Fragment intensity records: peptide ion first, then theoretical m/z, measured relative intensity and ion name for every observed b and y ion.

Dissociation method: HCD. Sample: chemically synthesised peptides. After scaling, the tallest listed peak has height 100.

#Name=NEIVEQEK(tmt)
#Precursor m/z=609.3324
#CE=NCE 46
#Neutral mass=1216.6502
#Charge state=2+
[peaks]
244.093 / 100 "b2"
357.177 / 29 "b3"
376.276 / 39 "y1"
505.318 / 27 "y2"
633.377 / 17 "y3"
762.419 / 22 "y4"
861.488 / 12 "y5"

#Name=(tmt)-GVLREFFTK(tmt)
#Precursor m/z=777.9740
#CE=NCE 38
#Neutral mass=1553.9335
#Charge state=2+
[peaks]
287.192 / 30 "b1"
376.276 / 100 "y1"
386.260 / 49 "b2"
477.323 / 47 "y2"
499.344 / 25 "b3"
539.816 / 7 "b7++"
585.348 / 9 "y7++"
624.392 / 29 "y3"
634.882 / 6 "y8++"
655.445 / 29 "b4"
771.460 / 42 "y4"
784.488 / 18 "b5"
900.503 / 31 "y5"
931.556 / 9 "b6"
1179.672 / 17 "b8"

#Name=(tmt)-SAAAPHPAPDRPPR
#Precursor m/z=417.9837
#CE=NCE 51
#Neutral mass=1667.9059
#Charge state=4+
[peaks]
175.119 / 25 "y1"
263.166 / 8 "y4++"
272.172 / 8 "y2"
317.202 / 33 "b1"
369.224 / 24 "y3"
388.239 / 77 "b2"
404.725 / 3 "y7++"
453.251 / 2 "y8++"
459.276 / 100 "b3"
525.326 / 4 "y4"
530.314 / 38 "b4"
737.405 / 1 "y6"

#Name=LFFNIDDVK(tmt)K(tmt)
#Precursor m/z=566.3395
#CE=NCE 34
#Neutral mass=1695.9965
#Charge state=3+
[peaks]
261.160 / 33 "b2"
367.270 / 14 "y2++"
376.276 / 9 "y1"
408.228 / 4 "b3"
416.805 / 31 "y3++"
474.318 / 36 "y4++"
522.271 / 4 "b4"
531.832 / 100 "y5++"
588.374 / 52 "y6++"
635.355 / 2 "b5"
645.395 / 74 "y7++"
718.929 / 97 "y8++"
733.534 / 1 "y2"
792.464 / 10 "y9++"
1062.656 / 2 "y5"

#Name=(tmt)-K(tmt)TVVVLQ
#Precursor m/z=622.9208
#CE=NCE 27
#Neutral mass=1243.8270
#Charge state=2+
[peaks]
147.076 / 17 "y1"
260.160 / 15 "y2"
359.229 / 2 "y3"
443.810 / 24 "b4++"
493.344 / 68 "b5++"
549.886 / 100 "b6++"
587.428 / 2 "b1"
787.544 / 2 "b3"
886.613 / 4 "b4"
985.681 / 6 "b5"
1098.765 / 5 "b6"

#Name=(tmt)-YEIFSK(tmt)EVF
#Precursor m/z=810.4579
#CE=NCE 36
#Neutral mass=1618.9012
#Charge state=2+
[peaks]
393.234 / 31 "b1"
522.276 / 74 "b2"
613.863 / 25 "b6++"
635.360 / 43 "b3"
678.384 / 100 "b7++"
727.918 / 50 "b8++"
751.455 / 14 "y4"
782.429 / 33 "b4"
838.487 / 32 "y5"
869.461 / 17 "b5"
985.556 / 34 "y6"
1098.640 / 20 "y7"
1227.682 / 22 "y8"

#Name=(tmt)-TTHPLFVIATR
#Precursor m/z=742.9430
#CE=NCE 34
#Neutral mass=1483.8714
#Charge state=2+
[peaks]
175.119 / 29 "y1"
276.167 / 4 "y2"
331.218 / 29 "b1"
347.204 / 7 "y3"
390.234 / 16 "b5++"
432.266 / 31 "b2"
460.288 / 5 "y4"
463.768 / 48 "b6++"
513.303 / 34 "b7++"
569.324 / 60 "b3"
569.845 / 10 "b8++"
605.363 / 8 "b9++"
655.887 / 4 "b10++"
706.425 / 5 "y6"
779.461 / 7 "b5"
916.561 / 100 "y8"
926.530 / 10 "b6"
1025.598 / 9 "b7"
1053.620 / 22 "y9"
1138.682 / 7 "b8"
1154.668 / 21 "y10"
1209.719 / 4 "b9"

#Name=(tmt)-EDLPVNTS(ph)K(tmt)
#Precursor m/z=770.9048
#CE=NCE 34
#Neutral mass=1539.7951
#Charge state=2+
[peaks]
359.213 / 14 "b1"
376.276 / 18 "y1"
474.240 / 100 "b2"
587.324 / 39 "b3"
684.377 / 7 "b4"
783.445 / 9 "b5"
897.488 / 6 "b6"
954.486 / 2 "y6"
998.536 / 2 "b7"
1067.570 / 5 "y7"

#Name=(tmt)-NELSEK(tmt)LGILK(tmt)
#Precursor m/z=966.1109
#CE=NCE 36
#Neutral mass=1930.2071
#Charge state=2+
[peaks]
344.213 / 15 "b1"
376.276 / 100 "y1"
473.256 / 49 "b2"
489.360 / 53 "y2"
565.407 / 23 "y6++"
586.340 / 23 "b3"
602.444 / 10 "y3"
636.882 / 13 "b7++"
659.465 / 56 "y4"
665.393 / 25 "b8++"
721.935 / 23 "b9++"
729.987 / 21 "y9++"
772.549 / 30 "y5"
778.477 / 33 "b10++"
794.508 / 28 "y10++"
802.414 / 17 "b5"
1129.807 / 14 "y6"
1159.672 / 47 "b6"
1272.756 / 30 "b7"
1345.882 / 25 "y8"
1442.862 / 31 "b9"
1555.946 / 14 "b10"